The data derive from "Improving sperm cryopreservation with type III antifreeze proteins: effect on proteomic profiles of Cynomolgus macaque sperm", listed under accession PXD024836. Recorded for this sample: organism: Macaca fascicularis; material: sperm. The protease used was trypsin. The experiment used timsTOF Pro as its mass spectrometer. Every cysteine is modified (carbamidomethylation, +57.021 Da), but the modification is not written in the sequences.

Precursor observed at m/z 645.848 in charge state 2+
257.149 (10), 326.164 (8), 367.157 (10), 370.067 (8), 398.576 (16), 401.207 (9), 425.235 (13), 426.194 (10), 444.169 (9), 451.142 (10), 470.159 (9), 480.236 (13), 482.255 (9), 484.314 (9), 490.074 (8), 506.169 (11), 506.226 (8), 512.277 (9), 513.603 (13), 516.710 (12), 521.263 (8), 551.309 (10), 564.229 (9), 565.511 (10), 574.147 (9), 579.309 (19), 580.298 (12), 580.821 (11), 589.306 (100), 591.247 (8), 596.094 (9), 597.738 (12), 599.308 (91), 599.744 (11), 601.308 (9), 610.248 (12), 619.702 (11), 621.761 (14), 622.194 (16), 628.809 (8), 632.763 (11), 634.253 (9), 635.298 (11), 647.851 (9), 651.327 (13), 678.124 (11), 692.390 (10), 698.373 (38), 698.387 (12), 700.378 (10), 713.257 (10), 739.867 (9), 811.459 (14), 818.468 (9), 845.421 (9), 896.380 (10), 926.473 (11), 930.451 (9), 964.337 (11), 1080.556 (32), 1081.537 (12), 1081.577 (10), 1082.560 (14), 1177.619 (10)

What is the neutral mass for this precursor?
1289.681 Da, the result of (m/z minus 1.00728) times 2.

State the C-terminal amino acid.
Arginine, i.e. R.

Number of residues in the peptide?
12 residues in total.

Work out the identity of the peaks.
367.157,internal-PGPD
401.207,y3
425.235,internal-PDIV
480.236,b5
512.277,y9^2
579.309,internal-PGPDIV
580.298,y11-18^2
589.306,y11^2
599.308,y5
692.390,b7
698.387,y6
811.459,y7
926.473,y8
1080.556,y10
1177.619,y11

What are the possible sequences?
1. IPGPDIVPTPER [near certain]

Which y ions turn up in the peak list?
y3, y5, y6, y7, y8, y9, y10 and y11.

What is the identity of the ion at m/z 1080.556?
m/z 1080.556: y10, the last 10 residues (GPDIVPTPER), charge 1+.

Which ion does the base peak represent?
The ion at m/z 589.306 is y11^2, corresponding to the last 11 residues (PGPDIVPTPER), charge 2+.